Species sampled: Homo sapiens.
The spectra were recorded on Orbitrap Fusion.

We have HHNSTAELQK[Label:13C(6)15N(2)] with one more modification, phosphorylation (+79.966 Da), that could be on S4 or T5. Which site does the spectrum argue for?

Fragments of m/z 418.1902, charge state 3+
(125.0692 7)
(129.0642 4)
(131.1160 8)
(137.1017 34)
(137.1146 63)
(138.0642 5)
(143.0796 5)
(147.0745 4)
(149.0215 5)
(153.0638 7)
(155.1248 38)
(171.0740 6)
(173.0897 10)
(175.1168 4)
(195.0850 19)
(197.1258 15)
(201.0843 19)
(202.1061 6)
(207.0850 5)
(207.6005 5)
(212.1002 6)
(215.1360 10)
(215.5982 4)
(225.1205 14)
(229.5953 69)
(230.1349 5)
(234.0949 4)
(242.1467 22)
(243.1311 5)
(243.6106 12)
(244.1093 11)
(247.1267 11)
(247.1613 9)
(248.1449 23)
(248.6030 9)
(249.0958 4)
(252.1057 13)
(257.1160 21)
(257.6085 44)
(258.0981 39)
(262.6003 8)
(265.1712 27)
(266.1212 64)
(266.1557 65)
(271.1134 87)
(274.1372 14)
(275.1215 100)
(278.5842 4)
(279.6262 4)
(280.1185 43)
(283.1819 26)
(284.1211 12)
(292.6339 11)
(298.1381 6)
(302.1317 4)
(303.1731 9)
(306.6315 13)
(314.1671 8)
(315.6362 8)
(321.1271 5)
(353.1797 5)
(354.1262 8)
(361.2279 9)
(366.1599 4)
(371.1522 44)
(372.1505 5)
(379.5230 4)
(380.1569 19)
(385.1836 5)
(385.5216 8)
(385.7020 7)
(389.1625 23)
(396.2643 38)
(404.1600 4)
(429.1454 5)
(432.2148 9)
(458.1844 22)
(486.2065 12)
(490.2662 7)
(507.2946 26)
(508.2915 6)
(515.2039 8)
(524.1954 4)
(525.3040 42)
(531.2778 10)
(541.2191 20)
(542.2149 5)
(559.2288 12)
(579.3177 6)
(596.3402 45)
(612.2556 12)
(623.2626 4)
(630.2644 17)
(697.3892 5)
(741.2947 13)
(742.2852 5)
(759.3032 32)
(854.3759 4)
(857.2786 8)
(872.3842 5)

ion(s): b4^2 at 278.5842 and y6 at 697.3892 | fits: S4 | does not fit: T5. The peptide is HHNS[Phospho]TAELQK[Label:13C(6)15N(2)], with the modification on S4.

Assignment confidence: firm, 99%
Marked peaks:
ion	m/z
y1-18	137.1146
b2^2	138.0642
y1	155.1248
int TA	173.0897
b3^2	195.0850
int AE	201.0843
int EL-28	215.1360
int EL-18	225.1205
b4-98^2	229.5953
int LQ	242.1467
int EL	243.1311
a2	247.1267
int HN	252.1057
y2-18	265.1712
y2-17	266.1557
b2	275.1215
b4^2	278.5842
b5-98^2	280.1185
y2	283.1819
int TAE-18	284.1211
int TAE	302.1317
int AEL	314.1671
b6-98^2	315.6362
b3-18	371.1522
b3-18+i	372.1505
b7-98^2	380.1569
precursor-98^3	385.5216
b3	389.1625
y3	396.2643
b7^2	429.1454
b4-98	458.1844
y4-18	507.2946
y4-18+i	508.2915
y4	525.3040
b5-98	559.2288
y5-17	579.3177
y5	596.3402
b6-98	630.2644
y6	697.3892
b7-98	759.3032
b7	857.2786
b8-98	872.3842